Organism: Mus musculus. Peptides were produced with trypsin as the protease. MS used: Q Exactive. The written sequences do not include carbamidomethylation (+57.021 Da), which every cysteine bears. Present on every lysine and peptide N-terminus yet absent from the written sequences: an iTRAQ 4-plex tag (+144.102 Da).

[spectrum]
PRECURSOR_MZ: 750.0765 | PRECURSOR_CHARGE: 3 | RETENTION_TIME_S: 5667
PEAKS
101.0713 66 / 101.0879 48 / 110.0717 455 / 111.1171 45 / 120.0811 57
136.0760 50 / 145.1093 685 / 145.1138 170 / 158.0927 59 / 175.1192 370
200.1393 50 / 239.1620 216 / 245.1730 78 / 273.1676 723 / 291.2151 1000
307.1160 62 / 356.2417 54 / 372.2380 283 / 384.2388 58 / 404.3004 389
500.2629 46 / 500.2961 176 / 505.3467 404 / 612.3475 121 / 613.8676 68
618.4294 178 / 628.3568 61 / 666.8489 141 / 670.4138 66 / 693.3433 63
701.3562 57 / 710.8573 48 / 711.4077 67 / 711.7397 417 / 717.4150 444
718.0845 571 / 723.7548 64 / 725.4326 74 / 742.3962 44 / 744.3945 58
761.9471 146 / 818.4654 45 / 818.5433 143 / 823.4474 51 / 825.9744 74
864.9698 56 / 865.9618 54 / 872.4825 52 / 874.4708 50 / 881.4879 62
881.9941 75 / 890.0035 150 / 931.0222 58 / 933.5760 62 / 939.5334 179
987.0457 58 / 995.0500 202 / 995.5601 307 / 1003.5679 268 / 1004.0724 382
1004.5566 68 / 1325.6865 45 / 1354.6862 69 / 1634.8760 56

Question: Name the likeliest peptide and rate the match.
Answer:
  QVQQNS[Phospho]LHRDSLLTLK, almost certain

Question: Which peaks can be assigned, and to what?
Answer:
101.0713,imm. Q
110.0717,imm. H
145.1093,cleaved tag
245.1730,a1
273.1676,b1
291.2151,y1
372.2380,b2
404.3004,y2
500.2961,b3
505.3467,y3
613.8676,y9^2
618.4294,y4
628.3568,b4
666.8489,b10-H3PO4^2
670.4138,y10^2
717.4150,precursor-H3PO4^3
742.3962,b5
744.3945,precursor-NH3^3
761.9471,y12-H3PO4^2
818.5433,y6
823.4474,b13-H3PO4^2
825.9744,y13-H3PO4^2
865.9618,y13-H2O^2
890.0035,y14-H3PO4^2
933.5760,y7
939.5334,y15-H3PO4^2

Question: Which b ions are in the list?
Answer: b1, b2, b3, b4 and b5.